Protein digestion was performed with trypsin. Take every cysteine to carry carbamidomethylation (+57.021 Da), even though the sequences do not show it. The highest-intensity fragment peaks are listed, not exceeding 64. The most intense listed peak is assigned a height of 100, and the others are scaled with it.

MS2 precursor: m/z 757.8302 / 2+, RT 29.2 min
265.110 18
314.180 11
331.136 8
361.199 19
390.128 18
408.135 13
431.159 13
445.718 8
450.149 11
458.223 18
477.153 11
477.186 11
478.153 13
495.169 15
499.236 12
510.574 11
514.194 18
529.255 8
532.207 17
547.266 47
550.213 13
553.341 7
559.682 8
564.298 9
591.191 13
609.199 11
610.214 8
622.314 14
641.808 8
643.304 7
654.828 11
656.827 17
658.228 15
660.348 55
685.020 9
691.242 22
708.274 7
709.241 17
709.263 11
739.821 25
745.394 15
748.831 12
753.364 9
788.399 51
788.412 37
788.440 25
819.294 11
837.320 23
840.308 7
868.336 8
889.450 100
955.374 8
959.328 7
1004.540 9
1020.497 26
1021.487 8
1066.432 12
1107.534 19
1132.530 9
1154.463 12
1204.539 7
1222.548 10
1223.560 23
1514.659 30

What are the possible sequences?
EYDSMTQLDAWR - 0.99

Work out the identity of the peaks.
mz,ion
361.199,y2
547.266,y4
660.348,y5
788.399,y6
889.450,y7
1020.497,y8
1107.534,y9
1222.548,y10
408.135,b3
495.169,b4
1154.463,b10
529.255,y4-H2O
1204.539,y10-H2O
390.128,b3-H2O
477.153,b4-H2O
709.241,b6-H2O
837.320,b7-H2O
748.831,p-H2O²⁺
1514.659,p
458.223,TQLD internal

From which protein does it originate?
Alpha-soluble NSF attachment protein (LOC104244747, A0A1U7Y9B4, Nicotiana sylvestris), residues 256 to 267 (other genes whose proteins hold it: 1).

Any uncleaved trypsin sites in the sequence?
Missed sites: 0.

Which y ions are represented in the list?
y2, y4, y5, y6, y7, y8, y9 and y10.